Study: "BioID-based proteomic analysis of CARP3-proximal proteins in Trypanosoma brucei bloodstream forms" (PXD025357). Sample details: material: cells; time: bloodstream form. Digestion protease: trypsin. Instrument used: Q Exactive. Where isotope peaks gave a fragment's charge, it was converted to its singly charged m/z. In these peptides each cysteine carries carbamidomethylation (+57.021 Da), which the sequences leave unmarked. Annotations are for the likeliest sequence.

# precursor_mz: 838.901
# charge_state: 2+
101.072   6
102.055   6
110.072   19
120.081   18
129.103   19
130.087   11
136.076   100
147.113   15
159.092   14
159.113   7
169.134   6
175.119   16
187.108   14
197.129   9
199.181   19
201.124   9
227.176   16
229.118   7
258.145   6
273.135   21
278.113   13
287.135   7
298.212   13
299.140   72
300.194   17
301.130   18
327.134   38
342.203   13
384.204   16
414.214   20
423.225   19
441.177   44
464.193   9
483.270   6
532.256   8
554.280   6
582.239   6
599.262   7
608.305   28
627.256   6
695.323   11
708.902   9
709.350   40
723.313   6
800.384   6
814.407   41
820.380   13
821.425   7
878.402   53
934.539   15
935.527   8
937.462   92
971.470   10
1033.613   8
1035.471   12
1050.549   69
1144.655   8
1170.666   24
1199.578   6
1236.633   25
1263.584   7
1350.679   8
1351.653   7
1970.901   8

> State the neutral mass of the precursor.
The calculation (m/z − 1.00728) × 2 returns 1675.787 Da.

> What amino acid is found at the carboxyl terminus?
It is lysine (K).

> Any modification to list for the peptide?
None.

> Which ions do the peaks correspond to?
147.113 y1, 423.225 y3, 608.305 y5, 709.350 y6, 937.462 y8, 1050.549 y9, 1236.633 y10, 1350.679 y11, 327.134 b2, 441.177 b3, 627.256 b4, 129.103 y1-H2O, 130.087 y1-NH3, 258.145 y2-H2O, 820.380 y7-H2O, 723.313 b5-NH3, 299.140 a2, 599.262 a4, 201.124 internal-VE-CO, 229.118 internal-VE, 273.135 internal-NW-CO, 278.113 internal-YN, 287.135 internal-TGQ, 301.130 internal-NW, 342.203 internal-LVE, 414.214 internal-NWL, 464.193 internal-YNW, 101.072 Imm-Q, 102.055 Imm-E, 120.081 Imm-F, 136.076 Imm-Y, 159.092 Imm-W

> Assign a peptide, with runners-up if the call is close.
YYNWLVETGQFEK
How sure: secure, 99%
Also possible: none in contention

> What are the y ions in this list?
y1, y3, y5, y6, y8, y9, y10 and y11.